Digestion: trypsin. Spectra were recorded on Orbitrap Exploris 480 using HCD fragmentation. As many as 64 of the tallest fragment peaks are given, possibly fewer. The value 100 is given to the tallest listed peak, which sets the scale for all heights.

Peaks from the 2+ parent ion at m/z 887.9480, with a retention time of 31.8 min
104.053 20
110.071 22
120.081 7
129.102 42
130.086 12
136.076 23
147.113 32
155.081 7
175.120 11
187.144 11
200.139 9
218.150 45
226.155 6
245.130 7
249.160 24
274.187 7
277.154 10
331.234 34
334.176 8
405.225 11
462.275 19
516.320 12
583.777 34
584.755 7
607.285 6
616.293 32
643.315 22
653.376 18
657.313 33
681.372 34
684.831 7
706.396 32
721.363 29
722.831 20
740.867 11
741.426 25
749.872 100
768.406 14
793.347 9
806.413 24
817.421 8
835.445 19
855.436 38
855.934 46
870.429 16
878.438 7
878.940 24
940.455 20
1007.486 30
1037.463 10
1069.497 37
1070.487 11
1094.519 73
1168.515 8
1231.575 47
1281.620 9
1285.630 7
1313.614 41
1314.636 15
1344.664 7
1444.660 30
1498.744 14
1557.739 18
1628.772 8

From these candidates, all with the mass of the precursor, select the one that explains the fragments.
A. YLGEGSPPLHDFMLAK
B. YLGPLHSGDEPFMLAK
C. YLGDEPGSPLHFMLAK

Selected: B, YLGPLHSGDEPFMLAK. Per candidate, the matched b and y ions number 17 for A, 28 for B and 17 for C.

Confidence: very high
Peak identities: 147.113 (y1) | 218.150 (y2) | 331.234 (y3) | 462.275 (y4) | 706.396 (y6) | 835.445 (y7) | 1007.486 (y9) | 1094.519 (y10) | 1231.575 (y11) | 616.293 (y11^2) | 1344.664 (y12) | 721.363 (y13^2) | 1498.744 (y14) | 749.872 (y14^2) | 806.413 (y15^2) | 277.154 (b2) | 334.176 (b3) | 681.372 (b6) | 768.406 (b7) | 940.455 (b9) | 1069.497 (b10) | 583.777 (b11^2) | 1313.614 (b12) | 657.313 (b12^2) | 1444.660 (b13) | 722.831 (b13^2) | 1557.739 (b14) | 1628.772 (b15) | 129.102 (y1-H2O) | 130.086 (y1-NH3) | 200.139 (y2-H2O) | 817.421 (y7-H2O) | 607.285 (y11-H2O^2) | 740.867 (y14-H2O^2) | 249.160 (a2) | 653.376 (a6) | 1285.630 (a12) | 878.940 (precursor-H2O^2) | 155.081 (internal GP) | 245.130 (internal PF) | 405.225 (internal GPLH) | 104.053 (imm M) | 110.071 (imm H) | 120.081 (imm F) | 136.076 (imm Y)